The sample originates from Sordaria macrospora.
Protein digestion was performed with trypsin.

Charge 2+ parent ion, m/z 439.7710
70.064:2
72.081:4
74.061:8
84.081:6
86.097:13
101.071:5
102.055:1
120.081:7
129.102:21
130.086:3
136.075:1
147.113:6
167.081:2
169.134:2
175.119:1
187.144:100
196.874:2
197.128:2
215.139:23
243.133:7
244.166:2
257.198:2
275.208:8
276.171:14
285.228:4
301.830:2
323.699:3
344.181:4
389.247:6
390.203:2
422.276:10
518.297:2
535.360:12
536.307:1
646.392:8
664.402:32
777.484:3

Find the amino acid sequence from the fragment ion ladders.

Neutral mass 877.527 Da (precursor m/z 439.7710, 2+).

y ions: C-terminus first, starting mass water plus a proton (19.018):
y1 147.113: +128.095 = K
y2 275.208: +128.095 = K
y3 422.276: +147.068 = F
y4 535.360: +113.084 = L/I
y5 664.402: +129.042 = E
y6 777.484: +113.082 = L/I
From the end of the y ladder to the whole peptide (MH+): 101.05 = T

b ions in order from the N-terminus, measured from a proton (1.007):
b2 215.139: +214.132 = a gap consistent with L/I + T
b3 344.181: +129.042 = E

Sequence matched: TLEIFKK (theoretical mass 877.527 Da). Caveat: nothing in these steps tells L from I.

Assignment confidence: 99%
Interpreted peaks:
74.061 a1
84.081 imm K-NH3
86.097 imm L/I
102.055 imm E
120.081 imm F
129.102 y1-H2O
130.086 y1-NH3
147.113 y1
187.144 a2
197.128 b2-H2O
215.139 b2
243.133 internal LE
257.198 y2-H2O
275.208 y2
276.171 internal FK
323.699 y5-H2O++
344.181 b3
389.247 y6++
390.203 internal EIF
422.276 y3
518.297 internal EIFK
535.360 y4
646.392 y5-H2O
664.402 y5
777.484 y6